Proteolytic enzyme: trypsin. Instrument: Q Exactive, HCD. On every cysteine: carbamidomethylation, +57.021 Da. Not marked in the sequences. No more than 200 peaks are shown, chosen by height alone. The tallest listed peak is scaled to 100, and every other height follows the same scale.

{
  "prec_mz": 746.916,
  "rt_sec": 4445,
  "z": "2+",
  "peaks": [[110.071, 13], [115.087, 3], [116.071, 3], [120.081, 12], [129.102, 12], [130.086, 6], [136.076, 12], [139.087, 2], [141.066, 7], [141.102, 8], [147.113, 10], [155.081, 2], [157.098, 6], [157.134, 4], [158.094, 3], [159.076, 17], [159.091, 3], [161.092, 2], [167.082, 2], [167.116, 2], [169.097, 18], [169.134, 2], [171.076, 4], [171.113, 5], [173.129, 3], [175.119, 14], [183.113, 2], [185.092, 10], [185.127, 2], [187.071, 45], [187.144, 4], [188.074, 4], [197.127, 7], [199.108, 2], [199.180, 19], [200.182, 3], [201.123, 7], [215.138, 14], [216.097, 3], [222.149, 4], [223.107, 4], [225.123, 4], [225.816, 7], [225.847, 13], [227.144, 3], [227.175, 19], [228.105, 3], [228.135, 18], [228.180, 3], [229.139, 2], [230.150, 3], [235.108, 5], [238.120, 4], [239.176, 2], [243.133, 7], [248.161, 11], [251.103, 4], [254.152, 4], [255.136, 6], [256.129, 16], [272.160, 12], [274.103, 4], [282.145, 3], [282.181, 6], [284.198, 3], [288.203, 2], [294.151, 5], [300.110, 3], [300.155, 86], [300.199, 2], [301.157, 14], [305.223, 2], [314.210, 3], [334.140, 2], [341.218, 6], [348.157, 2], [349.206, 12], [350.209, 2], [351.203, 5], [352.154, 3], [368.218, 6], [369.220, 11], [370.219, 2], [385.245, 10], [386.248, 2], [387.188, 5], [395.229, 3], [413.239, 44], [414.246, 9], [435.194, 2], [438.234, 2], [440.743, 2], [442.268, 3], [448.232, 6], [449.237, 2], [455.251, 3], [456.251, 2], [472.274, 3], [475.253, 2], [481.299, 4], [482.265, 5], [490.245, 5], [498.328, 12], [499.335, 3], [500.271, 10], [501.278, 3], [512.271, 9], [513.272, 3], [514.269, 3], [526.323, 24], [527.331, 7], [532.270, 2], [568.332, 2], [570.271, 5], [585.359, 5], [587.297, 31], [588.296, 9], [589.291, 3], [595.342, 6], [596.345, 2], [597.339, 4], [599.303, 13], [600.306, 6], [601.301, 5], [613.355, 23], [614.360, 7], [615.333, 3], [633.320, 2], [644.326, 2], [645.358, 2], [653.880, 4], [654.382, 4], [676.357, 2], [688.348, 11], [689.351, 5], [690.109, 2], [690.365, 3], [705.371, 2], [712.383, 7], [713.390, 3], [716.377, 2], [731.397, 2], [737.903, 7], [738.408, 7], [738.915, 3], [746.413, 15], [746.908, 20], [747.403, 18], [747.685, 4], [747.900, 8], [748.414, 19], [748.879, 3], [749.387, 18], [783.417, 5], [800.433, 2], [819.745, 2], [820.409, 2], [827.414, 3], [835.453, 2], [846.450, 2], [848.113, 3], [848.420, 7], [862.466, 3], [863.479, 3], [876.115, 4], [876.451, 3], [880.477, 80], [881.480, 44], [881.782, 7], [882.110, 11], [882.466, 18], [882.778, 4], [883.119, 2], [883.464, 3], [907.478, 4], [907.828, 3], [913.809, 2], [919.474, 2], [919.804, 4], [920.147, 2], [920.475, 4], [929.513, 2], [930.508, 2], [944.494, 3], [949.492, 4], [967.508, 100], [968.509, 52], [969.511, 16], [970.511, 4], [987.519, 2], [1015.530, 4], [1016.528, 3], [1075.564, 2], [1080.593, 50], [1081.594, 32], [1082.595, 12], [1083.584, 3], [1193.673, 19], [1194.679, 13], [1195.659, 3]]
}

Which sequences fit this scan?
* GEILLSPALSYTTK (almost certain, 99%)

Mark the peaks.
m/z 147.113: y1
m/z 248.161: y2
m/z 349.206: y3
m/z 512.271: y4
m/z 599.303: y5
m/z 712.383: y6
m/z 783.417: y7
m/z 880.477: y8
m/z 440.743: y8^2
m/z 967.508: y9
m/z 1080.593: y10
m/z 1193.673: y11
m/z 597.339: y11^2
m/z 653.880: y12^2
m/z 187.071: b2
m/z 300.155: b3
m/z 413.239: b4
m/z 526.323: b5
m/z 613.355: b6
m/z 129.102: y1-H2O
m/z 130.086: y1-NH3
m/z 230.150: y2-H2O
m/z 862.466: y8-H2O
m/z 949.492: y9-H2O
m/z 475.253: y9-H2O^2
m/z 282.145: b3-H2O
m/z 395.229: b4-H2O
m/z 595.342: b6-H2O
m/z 159.076: a2
m/z 272.160: a3
m/z 385.245: a4
m/z 498.328: a5
m/z 585.359: a6
m/z 141.102: internal-PA-CO
m/z 157.098: internal-SP-CO
m/z 157.134: internal-AL-CO
m/z 167.082: internal-SP-H2O
m/z 169.097: internal-PA
m/z 173.129: internal-LS-CO
m/z 183.113: internal-LS-H2O
m/z 185.092: internal-SP
m/z 185.127: internal-AL
m/z 199.180: internal-IL-CO
m/z 201.123: internal-LS
m/z 215.138: internal-EI-CO
m/z 223.107: internal-SY-CO
m/z 225.123: internal-EI-H2O
m/z 227.175: internal-IL
m/z 238.120: internal-SPA-H2O
m/z 243.133: internal-EI
m/z 251.103: internal-SY
m/z 256.129: internal-SPA
m/z 282.181: internal-PAL
m/z 314.210: internal-LLS
m/z 633.320: internal-PALSYT
m/z 136.076: Y immonium
m/z 188.074: b2 M+1
m/z 200.182: internal-IL-CO M+1
m/z 228.180: internal-IL M+1
m/z 301.157: b3 M+1
m/z 350.209: y3 M+1
m/z 386.248: a4 M+1
m/z 414.246: b4 M+1
m/z 499.335: a5 M+1
m/z 513.272: y4 M+1
m/z 527.331: b5 M+1
m/z 596.345: b6-H2O M+1
m/z 600.306: y5 M+1
m/z 614.360: b6 M+1
m/z 654.382: y12^2 M+1
m/z 713.390: y6 M+1
m/z 881.480: y8 M+1
m/z 968.509: y9 M+1
m/z 969.511: y9 M+2
m/z 970.511: y9 M+3
m/z 1081.594: y10 M+1
m/z 1082.595: y10 M+2
m/z 1194.679: y11 M+1

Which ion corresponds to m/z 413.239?
m/z 413.239 is assigned as b4, that is, the first 4 residues (GEIL), charge 1+.